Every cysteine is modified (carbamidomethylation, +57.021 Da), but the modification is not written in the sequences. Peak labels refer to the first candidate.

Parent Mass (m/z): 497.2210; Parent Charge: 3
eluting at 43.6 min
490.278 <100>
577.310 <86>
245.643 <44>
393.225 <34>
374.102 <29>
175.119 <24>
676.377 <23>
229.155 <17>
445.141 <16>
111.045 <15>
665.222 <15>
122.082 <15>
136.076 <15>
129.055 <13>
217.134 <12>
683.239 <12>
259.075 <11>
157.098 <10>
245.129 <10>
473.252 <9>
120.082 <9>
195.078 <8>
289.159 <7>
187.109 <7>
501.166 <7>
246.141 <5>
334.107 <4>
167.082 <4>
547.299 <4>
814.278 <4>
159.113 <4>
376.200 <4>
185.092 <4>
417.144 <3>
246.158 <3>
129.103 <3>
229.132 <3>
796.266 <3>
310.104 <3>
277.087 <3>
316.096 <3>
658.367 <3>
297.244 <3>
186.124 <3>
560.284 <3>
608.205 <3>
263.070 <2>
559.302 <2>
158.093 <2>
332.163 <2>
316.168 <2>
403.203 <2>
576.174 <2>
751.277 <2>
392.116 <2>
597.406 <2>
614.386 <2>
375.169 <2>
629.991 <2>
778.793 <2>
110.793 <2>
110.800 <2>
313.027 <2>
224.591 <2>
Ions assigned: {"y1 +R": 175.119, "y2 +A": 246.158, "y3 +F": 393.225, "y4 +P": 490.278, "y4++": 245.643, "y5 +S": 577.310, "y5++": 289.159, "y6 +V": 676.377, "b2 +EM[+15.9949]": 277.087, "b3 +D": 392.116, "b6 +AYG": 683.239, "b7 +M": 814.278, "y1-NH3": 158.093, "y2-NH3": 229.132, "y3-NH3": 376.200, "y4-NH3": 473.252, "y5-H2O": 559.302, "y5-NH3": 560.284, "y6-H2O": 658.367, "b2-H2O": 259.075, "b3-H2O": 374.102, "b4-H2O": 445.141, "b5-H2O": 608.205, "b6-H2O": 665.222, "b7-H2O": 796.266, "int. SP-CO": 157.098, "int. VS-CO": 159.113, "int. SP-H2O": 167.082, "int. SP": 185.092, "int. VS": 187.109, "int. PF-CO": 217.134, "int. PF": 245.129, "int. M[+15.9949]D": 263.070, "int. PFA": 316.168, "int. SPF": 332.163, "int. M[+15.9949]DA": 334.107, "int. GMVS": 375.169, "imm F": 120.082, "imm Y": 136.076}
Proposed peptides:
#1 EM[+15.9949]DAYGMVSPFAR: 99%
Formula: C64H96N16O21S2
Calculated mass: 1488.6377 Da
Matched intensity: 81%
Backbone bonds with an ion: 9 of 12
Taxon: Homo sapiens
Precursor neutral mass: 1488.641 Da
Residues whose order the peaks leave open: E1-M2, A4-G6

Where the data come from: Derived from Homo sapiens. Digestion enzyme: trypsin. Method used for fragmentation: HCD.